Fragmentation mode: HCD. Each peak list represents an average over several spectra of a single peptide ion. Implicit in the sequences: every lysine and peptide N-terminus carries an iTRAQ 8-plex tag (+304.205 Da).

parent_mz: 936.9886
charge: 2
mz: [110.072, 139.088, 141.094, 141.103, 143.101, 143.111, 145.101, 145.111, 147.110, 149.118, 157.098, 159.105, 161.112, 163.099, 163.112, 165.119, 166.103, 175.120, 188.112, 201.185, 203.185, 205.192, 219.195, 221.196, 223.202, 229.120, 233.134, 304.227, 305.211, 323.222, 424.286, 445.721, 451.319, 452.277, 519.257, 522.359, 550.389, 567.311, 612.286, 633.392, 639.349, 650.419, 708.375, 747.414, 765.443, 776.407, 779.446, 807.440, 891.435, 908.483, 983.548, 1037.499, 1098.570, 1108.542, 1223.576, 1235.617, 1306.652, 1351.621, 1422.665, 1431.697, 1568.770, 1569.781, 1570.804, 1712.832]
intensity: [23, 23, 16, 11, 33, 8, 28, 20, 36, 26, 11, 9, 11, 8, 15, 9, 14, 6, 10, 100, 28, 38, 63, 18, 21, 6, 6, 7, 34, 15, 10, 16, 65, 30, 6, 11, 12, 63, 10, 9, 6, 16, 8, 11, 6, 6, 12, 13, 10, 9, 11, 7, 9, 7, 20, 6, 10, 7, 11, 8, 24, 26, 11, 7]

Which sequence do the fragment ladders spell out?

The precursor, m/z 936.9886 with charge state 2+, has neutral mass 1871.963 Da.

The y ladder begins at 19.018 (water plus a proton) and is read from the C-terminus:
y1 451.319: +432.301 = K(+304.21)
y2 522.359: +71.040 = A
y3 650.419: +128.060 = Q
y4 765.443: +115.024 = D
y6 983.548: +218.105 = possibly A + F
y7 1098.570: +115.022 = D
y8 1235.617: +137.047 = H
y9 1306.652: +71.035 = A
The last y ion falls 566.32 short of MH+, which corresponds to possibly D + F, or V + Y, after taking off the terminal +304.21

b series from the N-terminal end, starting value H+ (1.007):
b1 452.277: +451.270 = F with the terminal +304.21
b2 567.311: +115.034 = D
b? 1037.499: +470.188 = an unread stretch
b? 1108.542: +71.043 = A
b? 1223.576: +115.034 = D
b? 1351.621: +128.045 = Q
b? 1422.665: +71.044 = A
Going from the last b ion to the whole peptide (MH+ minus water): 432.29 = K(+304.21)

The complement of y 983.548 lies 147.07 from b 1037.499: F

The sequence assigned to this spectrum is FDAHDFADQAK, and its computed mass is 1871.963 Da.

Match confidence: 99%
Peak labels: 451.32 (y1) | 567.31 (b2) | 305.21 (tag ion) | 452.28 (b1) | 110.07 (imm(H)) | 1223.58 (b8) | 650.42 (y3) | 445.72 (b5++) | 1422.67 (b10) | 983.55 (y6) | 522.36 (y2) | 612.29 (b8++) | 424.29 (a1) | 1306.65 (y9) | 633.39 (y3-NH3) | 1098.57 (y7) | 1037.50 (b6) | 1108.54 (b7) | 1351.62 (b9) | 765.44 (y4) | 1235.62 (y8) | 519.26 (b6++)